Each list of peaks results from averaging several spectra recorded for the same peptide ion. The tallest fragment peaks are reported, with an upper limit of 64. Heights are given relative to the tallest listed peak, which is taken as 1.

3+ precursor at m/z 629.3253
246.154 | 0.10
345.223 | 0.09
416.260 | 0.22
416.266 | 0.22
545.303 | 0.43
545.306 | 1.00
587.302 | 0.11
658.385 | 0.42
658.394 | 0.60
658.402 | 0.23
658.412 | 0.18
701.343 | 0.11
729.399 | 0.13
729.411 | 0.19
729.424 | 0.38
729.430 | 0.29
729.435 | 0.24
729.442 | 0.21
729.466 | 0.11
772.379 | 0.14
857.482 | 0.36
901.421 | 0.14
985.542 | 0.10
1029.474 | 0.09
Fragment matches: 246.154 = y2 | 345.223 = y3 | 416.260 = y4 | 545.303 = y5 | 658.385 = y6 | 729.424 = y7 | 857.482 = y8 | 985.542 = y9 | 587.302 = b5 | 701.343 = b6 | 772.379 = b7 | 901.421 = b8 | 1029.474 = b9
Candidates:
1) TKEDLNAEQQAIEAVAR 0.99
Modifications: none
Cleavages seen: 11 of 16
Order not fixed by the main ion series: T1-L5, A16-R17

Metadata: Source organism: Zea mays. MS/MS fragmentation: CID.